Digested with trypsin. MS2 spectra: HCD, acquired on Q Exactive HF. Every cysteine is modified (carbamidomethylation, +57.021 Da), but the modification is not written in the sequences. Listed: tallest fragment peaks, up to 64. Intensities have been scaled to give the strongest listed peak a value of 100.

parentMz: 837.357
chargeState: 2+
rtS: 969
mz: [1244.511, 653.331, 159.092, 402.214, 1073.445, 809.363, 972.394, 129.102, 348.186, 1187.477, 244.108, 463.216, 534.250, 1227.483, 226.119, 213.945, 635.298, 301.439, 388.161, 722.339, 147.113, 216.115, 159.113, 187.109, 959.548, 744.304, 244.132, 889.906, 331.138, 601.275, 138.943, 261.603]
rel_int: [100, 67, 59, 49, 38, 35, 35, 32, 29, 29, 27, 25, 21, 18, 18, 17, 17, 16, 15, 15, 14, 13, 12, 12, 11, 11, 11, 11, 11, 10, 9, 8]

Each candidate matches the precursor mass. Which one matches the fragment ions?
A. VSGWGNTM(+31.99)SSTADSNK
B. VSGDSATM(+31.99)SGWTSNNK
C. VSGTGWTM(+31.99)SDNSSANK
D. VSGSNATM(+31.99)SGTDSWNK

Option: A; peptide: VSGWGNTM(+31.99)SSTADSNK. In terms of matched b and y ions, the counts are 15 for A, 4 for B, 4 for C and 5 for D.

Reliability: 0.90
What each peak is: y1 147.113, y3 348.186, y4 463.216, y5 534.250, y6 635.298, y7 722.339, y8 809.363, y9 972.394, y10 1073.445, y11 1187.477, y12 1244.511, y14^2 744.304, b2 187.109, b3 244.132, b6 601.275, y1-H2O 129.102, y12-NH3 1227.483, b3-H2O 226.119, a2 159.113, internal GW-CO 216.115, internal GW 244.108, internal SGWG 388.161, Imm-W 159.092